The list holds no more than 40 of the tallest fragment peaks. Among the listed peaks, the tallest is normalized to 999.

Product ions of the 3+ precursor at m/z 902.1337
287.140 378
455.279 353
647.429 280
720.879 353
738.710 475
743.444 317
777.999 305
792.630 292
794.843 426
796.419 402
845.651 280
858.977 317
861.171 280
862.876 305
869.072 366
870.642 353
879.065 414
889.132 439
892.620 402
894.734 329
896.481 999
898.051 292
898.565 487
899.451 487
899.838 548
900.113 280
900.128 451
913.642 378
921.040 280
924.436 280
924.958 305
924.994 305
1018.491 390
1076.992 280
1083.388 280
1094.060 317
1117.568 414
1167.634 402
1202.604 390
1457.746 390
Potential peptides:
#1 VIASTGADAAAALSGAVGAMSGPLHGGAPAR, probability 50%
#2 KTAAAPAEKPAAAEAEAPAETAAAAEPAK, probability 10%
Matched peaks (top candidate): b26^2 1117.568, y28-NH3^2 1202.604

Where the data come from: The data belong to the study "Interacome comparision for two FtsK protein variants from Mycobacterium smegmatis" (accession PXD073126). This one is from Mycolicibacterium smegmatis MKD8. Sample details: material: cell lysate; genotype: N-terminally truncated FtsK-HaloTag (sFtsK-HT); time: exponential phase (OD600 about 0.8); extract: HaloTag affinity pull-down, on-bead tryptic digest. The proteins had been digested by trypsin. Mass spectrometer: Synapt XS.